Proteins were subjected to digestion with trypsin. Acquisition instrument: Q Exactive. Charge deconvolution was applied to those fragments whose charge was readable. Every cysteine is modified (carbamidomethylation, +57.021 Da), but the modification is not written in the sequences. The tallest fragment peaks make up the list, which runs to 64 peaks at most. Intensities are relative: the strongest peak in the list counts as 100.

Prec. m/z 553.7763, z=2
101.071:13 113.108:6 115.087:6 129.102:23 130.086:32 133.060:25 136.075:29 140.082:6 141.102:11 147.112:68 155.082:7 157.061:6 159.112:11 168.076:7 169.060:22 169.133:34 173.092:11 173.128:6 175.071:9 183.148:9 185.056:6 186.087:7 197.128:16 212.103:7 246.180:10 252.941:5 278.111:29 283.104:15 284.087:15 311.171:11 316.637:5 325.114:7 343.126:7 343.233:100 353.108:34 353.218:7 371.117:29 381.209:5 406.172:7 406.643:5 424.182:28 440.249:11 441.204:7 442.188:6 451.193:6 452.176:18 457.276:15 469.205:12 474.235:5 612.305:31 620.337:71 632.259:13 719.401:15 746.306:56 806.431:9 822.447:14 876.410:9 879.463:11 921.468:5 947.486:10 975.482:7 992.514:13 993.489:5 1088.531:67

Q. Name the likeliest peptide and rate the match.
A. QGDSVYNPVK
Confidence in the match: high

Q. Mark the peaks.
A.
m/z 343.233: y(3)
m/z 620.337: y(5)
m/z 147.112: y(1)
m/z 746.306: b(7)-H2O
m/z 169.133: int PV-CO
m/z 130.086: y(1)-NH3
m/z 278.111: int YN
m/z 371.117: b(4)-NH3
m/z 136.075: immonium Y
m/z 129.102: y(1)-H2O
m/z 169.060: b(2)-NH3
m/z 197.128: int PV
m/z 457.276: y(4)
m/z 284.087: b(3)-NH3
m/z 283.104: b(3)-H2O
m/z 719.401: y(6)
m/z 101.071: a(1)
m/z 632.259: b(6)-H2O
m/z 469.205: b(5)-H2O
m/z 311.171: int NPV
m/z 440.249: y(4)-NH3
m/z 246.180: y(2)
m/z 806.431: y(7)
m/z 186.087: b(2)
m/z 212.103: int NP
m/z 168.076: b(2)-H2O
m/z 474.235: int VYNP
m/z 921.468: y(8)

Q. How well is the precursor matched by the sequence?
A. The mass error is -2.1 ppm, as the calculated m/z is 553.7775.

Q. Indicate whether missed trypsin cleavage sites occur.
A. No missed cleavages.